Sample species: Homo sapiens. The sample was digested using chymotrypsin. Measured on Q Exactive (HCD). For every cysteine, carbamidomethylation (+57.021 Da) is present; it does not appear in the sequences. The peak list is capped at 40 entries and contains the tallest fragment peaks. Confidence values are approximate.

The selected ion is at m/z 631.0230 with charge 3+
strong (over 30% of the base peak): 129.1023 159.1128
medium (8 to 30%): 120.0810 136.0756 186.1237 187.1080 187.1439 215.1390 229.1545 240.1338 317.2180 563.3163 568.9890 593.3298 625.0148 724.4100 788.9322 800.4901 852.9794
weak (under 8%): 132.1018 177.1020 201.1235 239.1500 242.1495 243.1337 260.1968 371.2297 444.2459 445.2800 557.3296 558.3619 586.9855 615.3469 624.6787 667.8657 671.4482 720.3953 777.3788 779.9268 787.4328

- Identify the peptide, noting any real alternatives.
    SVKEIYNEKELLQGKL	99%

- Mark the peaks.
  159.1128 [y3(2+)]; 186.1237 [int GK]; 852.9794 [y14(2+)]; 568.9890 [y14(3+)]; 788.9322 [y13(2+)]; 317.2180 [y3]; 187.1080 [b2]; 800.4901 [y7]; 136.0756 [imm(Y)]; 215.1390 [int EI-28]; 625.0148 [p-18(3+)]; 724.4100 [y12(2+)]; 667.8657 [y11(2+)]; 557.3296 [b5]; 558.3619 [y5]; 444.2459 [b4]; 132.1018 [y1]; 260.1968 [y2]; 445.2800 [y4]; 671.4482 [y6]; 243.1337 [int EI]; 720.3953 [b6]; 371.2297 [int KEI]; 779.9268 [y13-18(2+)]; 242.1495 [int LQ]